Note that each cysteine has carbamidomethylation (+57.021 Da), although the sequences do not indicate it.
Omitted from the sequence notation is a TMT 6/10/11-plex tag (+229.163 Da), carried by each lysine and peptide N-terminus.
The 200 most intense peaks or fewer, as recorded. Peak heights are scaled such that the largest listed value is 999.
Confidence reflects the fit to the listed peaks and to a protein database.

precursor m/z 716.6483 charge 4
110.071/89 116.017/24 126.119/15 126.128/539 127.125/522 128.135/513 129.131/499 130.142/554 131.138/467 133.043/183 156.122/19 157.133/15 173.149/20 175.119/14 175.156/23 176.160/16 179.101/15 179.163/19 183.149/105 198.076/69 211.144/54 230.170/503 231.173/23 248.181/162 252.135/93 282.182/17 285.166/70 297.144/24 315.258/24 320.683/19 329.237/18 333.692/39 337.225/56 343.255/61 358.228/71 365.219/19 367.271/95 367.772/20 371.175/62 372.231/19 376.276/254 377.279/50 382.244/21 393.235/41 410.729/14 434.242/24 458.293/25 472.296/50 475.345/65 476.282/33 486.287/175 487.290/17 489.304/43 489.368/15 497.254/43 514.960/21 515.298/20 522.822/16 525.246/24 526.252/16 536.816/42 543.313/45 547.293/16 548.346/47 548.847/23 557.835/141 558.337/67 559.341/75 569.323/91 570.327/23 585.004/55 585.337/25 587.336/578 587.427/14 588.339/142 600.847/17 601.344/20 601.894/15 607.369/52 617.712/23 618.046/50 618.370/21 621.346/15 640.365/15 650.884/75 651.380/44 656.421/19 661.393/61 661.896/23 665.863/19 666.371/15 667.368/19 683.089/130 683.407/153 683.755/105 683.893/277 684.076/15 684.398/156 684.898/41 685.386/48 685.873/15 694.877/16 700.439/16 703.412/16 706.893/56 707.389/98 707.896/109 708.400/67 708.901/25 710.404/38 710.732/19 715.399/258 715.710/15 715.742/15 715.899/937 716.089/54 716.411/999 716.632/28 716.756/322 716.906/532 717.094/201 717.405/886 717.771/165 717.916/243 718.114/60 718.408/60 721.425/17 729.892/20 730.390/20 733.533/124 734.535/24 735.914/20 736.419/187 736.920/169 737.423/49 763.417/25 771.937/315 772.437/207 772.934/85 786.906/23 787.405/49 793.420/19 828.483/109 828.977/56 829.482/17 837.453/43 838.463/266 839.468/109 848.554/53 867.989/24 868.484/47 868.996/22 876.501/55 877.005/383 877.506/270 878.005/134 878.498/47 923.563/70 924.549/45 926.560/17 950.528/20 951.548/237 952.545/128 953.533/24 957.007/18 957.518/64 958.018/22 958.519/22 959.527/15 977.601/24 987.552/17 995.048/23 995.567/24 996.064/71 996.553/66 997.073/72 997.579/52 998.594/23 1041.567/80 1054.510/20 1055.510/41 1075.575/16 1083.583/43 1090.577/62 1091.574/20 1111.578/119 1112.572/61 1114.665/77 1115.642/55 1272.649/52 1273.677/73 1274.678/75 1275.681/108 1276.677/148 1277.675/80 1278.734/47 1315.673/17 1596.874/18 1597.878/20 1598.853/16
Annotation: imm(H) (110.071) | reporter ion (126.119) | reporter ion (126.128) | reporter ion (127.125) | reporter ion (128.135) | reporter ion (129.131) | reporter ion (130.142) | reporter ion (131.138) | imm(C(cam)) (133.043) | internal PL-CO (183.149) | internal PL (211.144) | tag ion (230.170) | tag ion iso1 (231.173) | internal PPG (252.135) | internal PLA (282.182) | b1 (358.228) | internal PPGL (365.219) | y2++ (367.271) | y2++ iso1 (367.772) | internal LCP (371.175) | y1 (376.276) | y1 iso1 (377.279) | a2 (458.293) | b2 (486.287) | b2 iso1 (487.290) | y4++ (489.304) | y10+++ (514.960) | y10+++ iso1 (515.298) | internal PPGLC (525.246) | internal PPGLC iso1 (526.252) | y5++ (557.835) | y5++ iso1 (558.337) | a3 (559.341) | b3-H2O (569.323) | b3-H2O iso1 (570.327) | y12+++ (585.004) | y12+++ iso1 (585.337) | b3 (587.336) | b3 iso1 (588.339) | y6++ (607.369) | y7++ (650.884) | y7++ iso1 (651.380) | b4-NH3 (667.368) | y2 (733.533) | y2 iso1 (734.535) | y9++ (736.419) | y9++ iso1 (736.920) | y9++ iso2 (737.423) | y10++ (771.937) | y10++ iso1 (772.437) | y10++ iso2 (772.934) | y11++ (828.483) | b6 (838.463) | b6 iso1 (839.468) | y3 (848.554) | y12-H2O++ (867.989) | y12-NH3++ (868.484) | y12++ (877.005) | y12++ iso1 (877.506) | y12++ iso2 (878.005) | b7 (951.548) | b7 iso1 (952.545) | y4 (977.601) | a8 (1083.583) | b8 (1111.578) | b8 iso1 (1112.572) | y5 (1114.665)
Peptide: QQTPPGLCPLAGNSVHEDKK
Assignment confidence: 99%
Modifications: only the fixed ones
Chemical formula: C116[13C]12H210N31[15N]3O37S
Calculated mass: 2862.5630 Da
Precursor error: +0.4 ppm
Explained intensity: 50%
Bond coverage: 16 of 19
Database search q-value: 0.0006
Protein's organism: Homo sapiens
Precursor neutral mass: 2862.564 Da

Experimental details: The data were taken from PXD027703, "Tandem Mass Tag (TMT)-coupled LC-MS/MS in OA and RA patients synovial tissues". Taxon: Homo sapiens. Sample details: run type: fraction series; material: synovial tissue; mixed groups: rheumatoid arthritis pools and osteoarthritis pools; extract: high pH reversed-phase peptide fraction. Protein cleavage by trypsin. Acquired on Q Exactive with HCD.